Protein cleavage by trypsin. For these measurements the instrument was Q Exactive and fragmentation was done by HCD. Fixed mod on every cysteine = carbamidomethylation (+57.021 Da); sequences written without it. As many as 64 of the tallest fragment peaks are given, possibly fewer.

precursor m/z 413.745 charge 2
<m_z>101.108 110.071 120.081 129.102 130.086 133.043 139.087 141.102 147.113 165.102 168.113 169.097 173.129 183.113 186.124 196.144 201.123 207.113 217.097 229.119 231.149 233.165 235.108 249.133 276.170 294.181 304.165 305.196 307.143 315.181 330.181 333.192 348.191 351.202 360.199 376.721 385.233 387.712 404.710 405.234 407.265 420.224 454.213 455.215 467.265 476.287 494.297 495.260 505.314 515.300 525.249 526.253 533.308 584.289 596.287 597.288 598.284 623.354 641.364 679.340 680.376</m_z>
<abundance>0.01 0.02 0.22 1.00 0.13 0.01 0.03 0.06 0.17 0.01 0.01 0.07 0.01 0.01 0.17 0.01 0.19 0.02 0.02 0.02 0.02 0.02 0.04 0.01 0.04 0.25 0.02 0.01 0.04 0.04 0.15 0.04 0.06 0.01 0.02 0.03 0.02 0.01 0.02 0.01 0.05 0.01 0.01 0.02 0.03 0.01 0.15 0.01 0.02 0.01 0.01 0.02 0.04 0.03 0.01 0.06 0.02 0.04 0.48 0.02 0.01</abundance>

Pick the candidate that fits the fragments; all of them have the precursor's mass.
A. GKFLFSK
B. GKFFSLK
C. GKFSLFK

Answer C: GKFSLFK. Matches among the b and y ions: 7 for A, 7 for B and 11 for C.

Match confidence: 99%
Assigned peaks: 101.11 -> imm(K) | 120.08 -> imm(F) | 129.10 -> y1-H2O | 130.09 -> y1-NH3 | 147.11 -> y1 | 168.11 -> b2-H2O | 169.10 -> b2-NH3 | 173.13 -> int SL-CO | 183.11 -> int SL-H2O | 186.12 -> b2 | 201.12 -> int SL | 207.11 -> int FS-CO | 217.10 -> int FS-H2O | 235.11 -> int FS | 276.17 -> y2-H2O | 294.18 -> y2 | 305.20 -> a3 | 315.18 -> b3-H2O | 330.18 -> int FSL-H2O | 333.19 -> b3 | 348.19 -> int FSL | 376.72 -> y6-NH3(2+) | 385.23 -> y6(2+) | 405.23 -> p-NH3(2+) | 407.27 -> y3 | 420.22 -> b4 | 476.29 -> y4-H2O | 494.30 -> y4 | 495.26 -> int FSLF | 505.31 -> a5 | 515.30 -> b5-H2O | 533.31 -> b5 | 623.35 -> y5-H2O | 641.36 -> y5 | 680.38 -> b6